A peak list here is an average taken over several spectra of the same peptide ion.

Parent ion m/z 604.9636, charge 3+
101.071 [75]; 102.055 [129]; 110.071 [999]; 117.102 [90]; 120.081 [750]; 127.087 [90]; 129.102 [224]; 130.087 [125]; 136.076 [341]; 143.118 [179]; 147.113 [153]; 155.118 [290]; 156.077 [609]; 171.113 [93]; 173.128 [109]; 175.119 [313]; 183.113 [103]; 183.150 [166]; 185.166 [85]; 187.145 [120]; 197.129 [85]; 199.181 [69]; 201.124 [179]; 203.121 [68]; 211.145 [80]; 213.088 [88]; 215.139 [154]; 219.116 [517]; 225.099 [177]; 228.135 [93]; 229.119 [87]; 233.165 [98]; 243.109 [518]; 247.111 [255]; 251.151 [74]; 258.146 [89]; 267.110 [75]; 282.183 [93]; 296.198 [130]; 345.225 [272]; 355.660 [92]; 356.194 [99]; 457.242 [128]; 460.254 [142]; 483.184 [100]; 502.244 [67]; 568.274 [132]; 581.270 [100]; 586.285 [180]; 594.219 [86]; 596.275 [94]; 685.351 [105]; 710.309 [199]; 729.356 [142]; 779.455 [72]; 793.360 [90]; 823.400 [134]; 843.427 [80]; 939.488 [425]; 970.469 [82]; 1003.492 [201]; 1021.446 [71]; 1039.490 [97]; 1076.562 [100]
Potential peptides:
1. VQDTHELFSAVETLSH (prob. 99%)
Mods: none | Molecular formula: C79H121N21O28 | Calculated mass: 1811.8690 Da | Organism: Escherichia coli
Assignments:
101.071  imm Q
102.055  imm E
110.071  imm H
120.081  imm F
143.118  AV-CO internal
156.077  y1
171.113  AV internal
173.128  LS-CO internal
183.113  LS-H2O internal
187.145  TL-CO internal
197.129  TL-H2O internal
201.124  LS internal
215.139  TL internal
225.099  y2-H2O
228.135  b2
229.119  VE internal
243.109  y2
258.146  SAV internal
267.110  HE internal
355.660  b6^2
356.194  y3
457.242  y4
483.184  DTHE internal
568.274  y5-H2O
581.270  b5
586.285  y5
685.351  y6
710.309  b6
729.356  b13^2
823.400  b7
843.427  y8
970.469  b8
1039.490  b9-H2O

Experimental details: organism=Escherichia coli. Fragmentation = HCD.